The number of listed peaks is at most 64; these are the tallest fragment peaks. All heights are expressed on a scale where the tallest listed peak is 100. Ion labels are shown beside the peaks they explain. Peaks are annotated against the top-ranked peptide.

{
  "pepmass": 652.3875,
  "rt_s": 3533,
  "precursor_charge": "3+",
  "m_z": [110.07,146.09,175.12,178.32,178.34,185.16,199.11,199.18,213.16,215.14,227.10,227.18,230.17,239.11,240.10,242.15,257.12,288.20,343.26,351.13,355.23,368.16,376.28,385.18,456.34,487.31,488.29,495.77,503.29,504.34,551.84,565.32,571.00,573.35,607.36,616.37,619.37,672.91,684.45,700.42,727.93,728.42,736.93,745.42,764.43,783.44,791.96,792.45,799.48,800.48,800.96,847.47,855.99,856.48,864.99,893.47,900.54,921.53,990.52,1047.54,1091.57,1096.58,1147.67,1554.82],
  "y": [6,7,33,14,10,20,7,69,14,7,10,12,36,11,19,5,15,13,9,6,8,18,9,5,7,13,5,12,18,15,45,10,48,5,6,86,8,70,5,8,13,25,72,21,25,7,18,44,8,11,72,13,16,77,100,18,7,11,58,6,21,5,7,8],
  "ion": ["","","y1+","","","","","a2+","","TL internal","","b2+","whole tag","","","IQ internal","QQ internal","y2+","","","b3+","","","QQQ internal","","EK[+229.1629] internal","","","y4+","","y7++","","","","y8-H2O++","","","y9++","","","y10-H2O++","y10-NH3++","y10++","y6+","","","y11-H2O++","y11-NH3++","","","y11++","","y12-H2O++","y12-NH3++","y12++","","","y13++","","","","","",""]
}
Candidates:
1. LIQQQLEK[+229.1629]ELNTLR	99%
Molecular formula: C83[13C]4H152N23[15N]O26 | Mass error: -0.4 ppm | Share of listed intensity explained: 59% | Cleavages seen: 10 of 13 | Organism: Homo sapiens | Measured neutral mass: 1954.141 Da

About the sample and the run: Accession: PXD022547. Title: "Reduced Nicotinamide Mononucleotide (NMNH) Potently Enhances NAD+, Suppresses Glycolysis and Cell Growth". Origin (species): Homo sapiens. Digested with trypsin. Spectra from Orbitrap Fusion Lumos, fragmentation method HCD.